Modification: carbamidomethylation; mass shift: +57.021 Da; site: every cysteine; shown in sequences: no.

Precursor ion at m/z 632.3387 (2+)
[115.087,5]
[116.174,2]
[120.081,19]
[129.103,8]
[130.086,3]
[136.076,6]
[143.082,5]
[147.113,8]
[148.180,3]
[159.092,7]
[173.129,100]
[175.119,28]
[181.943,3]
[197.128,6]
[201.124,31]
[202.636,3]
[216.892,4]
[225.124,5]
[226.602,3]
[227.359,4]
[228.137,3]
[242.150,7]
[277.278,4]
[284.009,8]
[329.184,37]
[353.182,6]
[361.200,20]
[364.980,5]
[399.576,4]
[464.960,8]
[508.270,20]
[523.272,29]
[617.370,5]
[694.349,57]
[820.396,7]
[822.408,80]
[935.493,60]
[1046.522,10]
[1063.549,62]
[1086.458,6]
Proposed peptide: SIQIQWFWR
ID confidence: very high
Mods: none; Molecular formula: C62H86N16O13; Error: +5.4 ppm; Share of listed intensity explained: 78%; Protein: E3 ubiquitin-protein ligase HUWE1 (HUWE1, Q7Z6Z7); Location: 4275-4283; Neutral mass: 1262.663 Da; Order taken from the database: S1-I2
Fragment assignments: imm F 120.081, imm W 159.092, a2 173.129, y1 175.119, b2 201.124, IQ internal 242.150, b3 329.184, y2 361.200, y3 508.270, y4 694.349, y5 822.408, y6 935.493, y7-17 1046.522, y7 1063.549

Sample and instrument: organism=Homo sapiens. Spectra were acquired by HCD fragmentation.